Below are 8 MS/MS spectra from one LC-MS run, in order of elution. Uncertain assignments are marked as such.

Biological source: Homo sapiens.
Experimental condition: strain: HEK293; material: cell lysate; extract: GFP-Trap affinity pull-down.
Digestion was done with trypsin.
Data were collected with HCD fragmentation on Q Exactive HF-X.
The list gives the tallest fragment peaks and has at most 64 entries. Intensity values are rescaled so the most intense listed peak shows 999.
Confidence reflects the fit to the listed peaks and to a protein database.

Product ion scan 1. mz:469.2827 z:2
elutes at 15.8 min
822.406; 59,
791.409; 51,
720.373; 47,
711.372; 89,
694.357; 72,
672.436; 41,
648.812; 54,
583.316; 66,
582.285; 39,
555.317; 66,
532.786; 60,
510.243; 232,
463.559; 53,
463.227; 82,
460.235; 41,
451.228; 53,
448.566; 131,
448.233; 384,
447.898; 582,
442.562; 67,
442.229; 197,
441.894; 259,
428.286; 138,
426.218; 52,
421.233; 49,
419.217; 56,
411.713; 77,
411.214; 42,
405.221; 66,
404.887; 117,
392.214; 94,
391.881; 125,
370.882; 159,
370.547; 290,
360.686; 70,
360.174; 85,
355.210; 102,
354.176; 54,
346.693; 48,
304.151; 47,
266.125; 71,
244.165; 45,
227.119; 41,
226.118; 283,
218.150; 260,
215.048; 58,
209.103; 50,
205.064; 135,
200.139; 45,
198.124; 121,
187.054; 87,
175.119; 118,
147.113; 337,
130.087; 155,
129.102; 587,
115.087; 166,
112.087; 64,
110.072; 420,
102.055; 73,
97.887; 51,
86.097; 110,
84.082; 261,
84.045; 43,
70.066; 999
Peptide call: HQIGNLKK (confidence 85%); alternatively anything else (confidence 15%)
Mods: none | Source protein: tRNA (cytosine(34)-C(5))-methyltransferase, mitochondrial (NSUN3, Q9H649) | Taxon: Homo sapiens | Residues the ladder does not order: H1-Q2, I3-K7
Marked peaks: y1 147.113 | y6 672.436 | b2 266.125 | y1-H2O 129.102 | y1-NH3 130.087 | imm Q-NH3 84.045 | imm K-NH3 84.082 | imm L/I 86.097 | imm H 110.072

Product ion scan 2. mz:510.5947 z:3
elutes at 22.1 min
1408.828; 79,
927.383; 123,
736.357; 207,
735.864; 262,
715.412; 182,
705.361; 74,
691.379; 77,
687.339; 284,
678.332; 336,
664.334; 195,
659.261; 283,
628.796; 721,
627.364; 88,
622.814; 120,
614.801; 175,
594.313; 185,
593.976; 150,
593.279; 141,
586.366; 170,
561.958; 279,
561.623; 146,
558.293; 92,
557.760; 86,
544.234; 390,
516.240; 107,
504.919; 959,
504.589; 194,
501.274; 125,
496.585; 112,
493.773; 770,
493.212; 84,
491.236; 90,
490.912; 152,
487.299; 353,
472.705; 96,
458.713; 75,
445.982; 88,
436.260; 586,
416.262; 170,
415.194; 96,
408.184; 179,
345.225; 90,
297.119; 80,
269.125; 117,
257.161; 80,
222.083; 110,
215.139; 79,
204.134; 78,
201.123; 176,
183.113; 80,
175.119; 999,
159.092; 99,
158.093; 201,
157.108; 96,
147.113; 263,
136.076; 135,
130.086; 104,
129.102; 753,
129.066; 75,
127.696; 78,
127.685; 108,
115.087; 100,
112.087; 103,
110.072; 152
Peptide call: REEEDREVAAAVR (confidence 99%)
Mods: none | Source protein: E3 ubiquitin-protein ligase ZNF598 (ZNF598, Q86UK7) | Taxon: Homo sapiens | Residues the ladder does not order: none
Marked peaks: y1 175.119 | y3 345.225 | y4 416.262 | y5 487.299 | y6 586.366 | y7 715.412 | y8²⁺ 436.260 | y9²⁺ 493.773 | y10²⁺ 558.293 | y11²⁺ 622.814 | y12²⁺ 687.339 | b3 415.194 | b4 544.234 | b5 659.261 | b6²⁺ 408.184 | b7²⁺ 472.705 | b9²⁺ 557.760 | b10²⁺ 593.279 | b11²⁺ 628.796 | b12²⁺ 678.332 | y1-H2O 157.108 | y1-NH3 158.093 | y2-NH3 257.161 | b2-NH3 269.125 | b7-NH3 927.383 | a4 516.240 | prec-H2O³⁺ 504.589 | prec-NH3³⁺ 504.919 | imm R-NH3 112.087

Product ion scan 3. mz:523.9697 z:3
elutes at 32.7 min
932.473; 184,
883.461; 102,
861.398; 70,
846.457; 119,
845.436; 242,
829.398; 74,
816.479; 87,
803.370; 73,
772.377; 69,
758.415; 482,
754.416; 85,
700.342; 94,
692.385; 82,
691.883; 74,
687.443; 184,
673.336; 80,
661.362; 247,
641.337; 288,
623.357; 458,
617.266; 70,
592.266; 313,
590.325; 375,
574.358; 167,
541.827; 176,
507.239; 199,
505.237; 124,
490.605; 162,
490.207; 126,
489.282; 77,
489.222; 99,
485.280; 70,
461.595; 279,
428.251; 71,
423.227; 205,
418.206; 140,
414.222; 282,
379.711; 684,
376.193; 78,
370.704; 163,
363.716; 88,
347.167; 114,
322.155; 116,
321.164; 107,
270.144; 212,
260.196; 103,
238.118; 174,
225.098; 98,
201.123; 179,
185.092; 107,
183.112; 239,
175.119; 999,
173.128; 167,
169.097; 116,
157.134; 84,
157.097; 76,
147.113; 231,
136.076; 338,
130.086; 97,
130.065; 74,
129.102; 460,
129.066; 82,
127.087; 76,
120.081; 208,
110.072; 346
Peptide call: LRQENIELGEKLK (confidence 90%)
Mods: none | Source protein: Gamma-taxilin (TXLNG, Q9NUQ3) | Taxon: Homo sapiens | Residues the ladder does not order: L1-N5, G9-K11
Marked peaks: y1 147.113 | y2 260.196 | y5 574.358 | y6 687.443 | y7 816.479 | b5 641.337 | b6 754.416 | b7 883.461 | y1-H2O 129.102 | y1-NH3 130.086 | b2-NH3²⁺ 127.087
Another precursor seems to contribute: LSSPATLNSR [z=2] - y1 175.119 | b2 201.123 | y3 376.193 | y5 590.325 | y6 661.362 | y7 758.415 | y9 932.473

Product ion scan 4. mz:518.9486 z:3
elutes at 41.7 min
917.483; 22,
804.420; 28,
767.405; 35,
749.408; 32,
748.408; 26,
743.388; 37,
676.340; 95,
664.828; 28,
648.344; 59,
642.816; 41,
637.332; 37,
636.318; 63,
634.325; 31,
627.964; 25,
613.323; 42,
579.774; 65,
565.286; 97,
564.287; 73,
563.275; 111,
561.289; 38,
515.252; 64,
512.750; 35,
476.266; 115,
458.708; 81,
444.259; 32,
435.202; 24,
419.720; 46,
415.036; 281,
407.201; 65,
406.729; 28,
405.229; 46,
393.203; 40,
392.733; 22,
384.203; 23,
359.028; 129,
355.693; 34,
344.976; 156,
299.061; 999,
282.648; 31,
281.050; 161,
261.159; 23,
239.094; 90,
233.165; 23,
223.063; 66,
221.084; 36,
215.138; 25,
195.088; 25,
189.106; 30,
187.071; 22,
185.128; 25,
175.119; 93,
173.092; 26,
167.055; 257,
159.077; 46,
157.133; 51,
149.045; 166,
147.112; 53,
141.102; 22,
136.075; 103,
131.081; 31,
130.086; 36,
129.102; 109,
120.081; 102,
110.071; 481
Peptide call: RRWEALPAMPTAR (confidence 55%); alternatively anything else (confidence 45%)
Marked peaks: y1 175.119 | y4 444.259 | y7 743.388 | b6²⁺ 406.729
Another precursor seems to contribute: YRDAGLHCLELGHTGEAGPHAMVR [z=5] - y3 405.229 | b3 435.202 | y4 476.266 | y5 613.323 | b6 676.340

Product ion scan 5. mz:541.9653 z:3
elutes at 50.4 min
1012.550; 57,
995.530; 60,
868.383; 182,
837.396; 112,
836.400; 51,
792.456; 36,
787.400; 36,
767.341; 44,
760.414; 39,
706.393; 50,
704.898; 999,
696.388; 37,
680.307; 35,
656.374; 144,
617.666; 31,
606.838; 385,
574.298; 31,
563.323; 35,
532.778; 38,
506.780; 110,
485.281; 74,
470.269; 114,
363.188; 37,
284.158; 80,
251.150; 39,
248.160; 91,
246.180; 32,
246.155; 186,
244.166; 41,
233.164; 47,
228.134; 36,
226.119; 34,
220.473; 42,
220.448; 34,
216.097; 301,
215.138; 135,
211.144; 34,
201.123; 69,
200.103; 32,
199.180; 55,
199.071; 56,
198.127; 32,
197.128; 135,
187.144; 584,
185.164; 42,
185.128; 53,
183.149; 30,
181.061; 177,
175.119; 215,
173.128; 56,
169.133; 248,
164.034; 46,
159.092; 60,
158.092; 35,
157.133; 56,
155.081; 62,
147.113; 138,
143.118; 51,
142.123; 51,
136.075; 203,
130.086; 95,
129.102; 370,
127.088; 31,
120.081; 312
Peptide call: SQPVSLPEELNRVR (confidence 90%)
Mods: none | Source protein: RNA polymerase-associated protein RTF1 homolog (RTF1, Q92541) | Taxon: Homo sapiens | Residues the ladder does not order: S1-Q2, P7-V13
Marked peaks: y1 175.119 | y8 1012.550 | y8²⁺ 506.780 | y9²⁺ 563.323 | y10²⁺ 606.838 | y11²⁺ 656.374 | y12²⁺ 704.898 | y12³⁺ 470.269 | b2 216.097 | y1-NH3 158.092 | y8-NH3 995.530 | y12-NH3²⁺ 696.388 | y13-NH3²⁺ 760.414 | b2-NH3 199.071 | internal PVS 284.158

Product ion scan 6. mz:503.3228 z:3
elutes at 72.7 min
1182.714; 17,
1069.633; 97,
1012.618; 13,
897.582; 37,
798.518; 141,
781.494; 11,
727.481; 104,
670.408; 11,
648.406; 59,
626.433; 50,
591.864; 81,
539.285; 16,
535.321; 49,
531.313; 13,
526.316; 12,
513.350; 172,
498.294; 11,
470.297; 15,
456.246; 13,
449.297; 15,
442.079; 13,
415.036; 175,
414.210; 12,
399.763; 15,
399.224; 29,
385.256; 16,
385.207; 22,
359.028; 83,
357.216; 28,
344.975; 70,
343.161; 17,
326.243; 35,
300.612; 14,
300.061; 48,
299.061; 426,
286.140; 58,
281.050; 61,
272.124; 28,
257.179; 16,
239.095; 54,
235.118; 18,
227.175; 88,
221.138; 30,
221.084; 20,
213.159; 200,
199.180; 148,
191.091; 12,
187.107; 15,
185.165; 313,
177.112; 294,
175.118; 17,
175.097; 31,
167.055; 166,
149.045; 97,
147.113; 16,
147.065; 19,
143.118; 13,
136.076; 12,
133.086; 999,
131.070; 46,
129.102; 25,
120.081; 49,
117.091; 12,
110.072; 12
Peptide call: VLLLGDVATLPLRK (confidence 99%)
Mods: none | Source protein: Copper-transporting ATPase 2 (ATP7B, P35670) | Taxon: Homo sapiens | Residues the ladder does not order: P11-R13
Marked peaks: y1 147.113 | y4 513.350 | y4²⁺ 257.179 | y5 626.433 | y6 727.481 | y7 798.518 | y7²⁺ 399.763 | y8 897.582 | y8²⁺ 449.297 | y9 1012.618 | y10 1069.633 | y10²⁺ 535.321 | y11 1182.714 | y11²⁺ 591.864 | y12²⁺ 648.406 | y13³⁺ 470.297 | b2 213.159 | b3 326.243 | y1-H2O 129.102 | y9-NH3²⁺ 498.294 | y10-H2O²⁺ 526.316 | a2 185.165 | internal GDV 272.124 | internal LGD 286.140 | internal GDVA 343.161 | internal LGDV 385.207 | internal LLGD 399.224

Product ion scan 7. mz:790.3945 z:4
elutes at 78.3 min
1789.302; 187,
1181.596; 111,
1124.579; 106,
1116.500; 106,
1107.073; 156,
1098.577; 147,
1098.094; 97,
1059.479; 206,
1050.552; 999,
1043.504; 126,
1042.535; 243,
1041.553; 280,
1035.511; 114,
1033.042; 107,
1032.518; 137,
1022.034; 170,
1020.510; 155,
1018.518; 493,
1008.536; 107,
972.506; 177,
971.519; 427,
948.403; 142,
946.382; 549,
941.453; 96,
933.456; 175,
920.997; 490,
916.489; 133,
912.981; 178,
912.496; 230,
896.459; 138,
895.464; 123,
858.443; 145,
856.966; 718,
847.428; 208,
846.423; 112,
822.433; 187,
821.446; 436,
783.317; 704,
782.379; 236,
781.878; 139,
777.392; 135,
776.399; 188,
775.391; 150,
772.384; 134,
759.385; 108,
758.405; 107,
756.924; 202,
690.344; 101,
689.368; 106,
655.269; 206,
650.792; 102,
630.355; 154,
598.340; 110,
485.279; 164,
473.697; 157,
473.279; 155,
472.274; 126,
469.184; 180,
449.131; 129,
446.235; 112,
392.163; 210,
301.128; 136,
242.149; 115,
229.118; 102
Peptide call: HMEAWQYLGTTQAENEQELLAISALRR (confidence 90%)
Mods: none | Source protein: Peroxisomal targeting signal 1 receptor (PEX5, P50542) | Taxon: Homo sapiens | Residues the ladder does not order: H1-A4, N15-R27
Marked peaks: y13²⁺ 756.924 | y14²⁺ 821.446 | y15²⁺ 856.966 | y16²⁺ 920.997 | y17²⁺ 971.519 | y18²⁺ 1022.034 | y19²⁺ 1050.552 | b4 469.184 | b5 655.269 | b6 783.317 | b6²⁺ 392.163 | b7 946.382 | b7²⁺ 473.697 | b8 1059.479 | b9 1116.500 | y16-NH3²⁺ 912.496 | y19-H2O²⁺ 1041.553 | y20-H2O²⁺ 1098.094 | y20-NH3²⁺ 1098.577 | b11-H2O²⁺ 650.792

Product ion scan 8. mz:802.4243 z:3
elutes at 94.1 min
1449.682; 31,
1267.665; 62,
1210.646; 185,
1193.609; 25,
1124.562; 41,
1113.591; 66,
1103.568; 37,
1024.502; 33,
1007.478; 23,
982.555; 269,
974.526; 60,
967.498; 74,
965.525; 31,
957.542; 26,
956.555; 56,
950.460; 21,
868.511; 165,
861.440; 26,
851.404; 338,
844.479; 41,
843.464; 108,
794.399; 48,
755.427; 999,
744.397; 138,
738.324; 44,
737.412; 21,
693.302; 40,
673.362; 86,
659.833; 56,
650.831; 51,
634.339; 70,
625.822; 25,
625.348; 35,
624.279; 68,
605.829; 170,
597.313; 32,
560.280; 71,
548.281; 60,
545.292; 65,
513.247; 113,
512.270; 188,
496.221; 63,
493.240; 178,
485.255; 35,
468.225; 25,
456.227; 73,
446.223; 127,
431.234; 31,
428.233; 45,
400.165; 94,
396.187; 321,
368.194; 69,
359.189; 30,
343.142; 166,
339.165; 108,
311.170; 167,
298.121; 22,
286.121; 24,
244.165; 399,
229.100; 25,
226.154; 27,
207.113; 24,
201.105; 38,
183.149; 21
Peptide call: SFIERDLIEQSMLVALEQAGR (confidence 90%)
Mods: none | Source protein: OTU domain-containing protein 7B (OTUD7B, Q6GQQ9) | Taxon: Homo sapiens | Residues the ladder does not order: S1-L7, Q10-S11, Q18-R21
Marked peaks: y4 431.234 | y5 560.280 | y6 673.362 | y7 744.397 | y8 843.464 | y9 956.555 | b7 861.440 | b8 974.526 | b9 1103.568 | b11²⁺ 659.833 | b11-H2O²⁺ 650.831 | a2 207.113